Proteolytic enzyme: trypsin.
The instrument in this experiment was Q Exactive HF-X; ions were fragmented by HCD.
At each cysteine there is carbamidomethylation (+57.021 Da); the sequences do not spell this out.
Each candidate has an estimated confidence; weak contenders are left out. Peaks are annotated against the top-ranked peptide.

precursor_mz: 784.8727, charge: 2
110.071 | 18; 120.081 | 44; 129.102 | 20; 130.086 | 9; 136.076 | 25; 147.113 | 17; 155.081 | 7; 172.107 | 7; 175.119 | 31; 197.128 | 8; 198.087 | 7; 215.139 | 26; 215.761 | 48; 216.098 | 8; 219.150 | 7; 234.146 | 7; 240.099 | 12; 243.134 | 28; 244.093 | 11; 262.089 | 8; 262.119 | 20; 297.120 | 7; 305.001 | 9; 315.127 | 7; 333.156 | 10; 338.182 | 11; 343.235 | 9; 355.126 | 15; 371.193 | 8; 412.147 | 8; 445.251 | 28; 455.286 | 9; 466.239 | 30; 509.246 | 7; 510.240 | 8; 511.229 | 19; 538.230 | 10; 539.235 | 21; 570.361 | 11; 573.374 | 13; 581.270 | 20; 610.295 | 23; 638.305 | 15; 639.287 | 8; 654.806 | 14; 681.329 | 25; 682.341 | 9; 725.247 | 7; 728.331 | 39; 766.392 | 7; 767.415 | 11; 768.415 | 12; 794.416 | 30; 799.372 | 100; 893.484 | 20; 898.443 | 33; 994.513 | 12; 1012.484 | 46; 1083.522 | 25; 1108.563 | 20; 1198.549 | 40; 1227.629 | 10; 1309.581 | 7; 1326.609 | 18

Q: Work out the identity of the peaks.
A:
m/z 175.119: y1 +R
m/z 338.182: y2 +Y
m/z 466.239: y3 +Q
m/z 581.270: y4 +D
m/z 728.331: y5 +F
m/z 799.372: y6 +A
m/z 898.443: y7 +V
m/z 1012.484: y8 +N
m/z 1083.522: y9 +A
m/z 1198.549: y10 +D
m/z 1326.609: y11 +Q
m/z 243.134: b2 +LE
m/z 371.193: b3 +Q
m/z 1309.581: y11-NH3
m/z 654.806: y11-H2O++
m/z 215.139: a2
m/z 216.098: int QD-CO
m/z 244.093: int QD
m/z 315.127: int QDA
m/z 120.081: imm(F)
m/z 136.076: imm(Y)

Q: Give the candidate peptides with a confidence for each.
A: {"LEQDANVAFDQYR": 0.99}

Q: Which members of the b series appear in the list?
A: b2 and b3.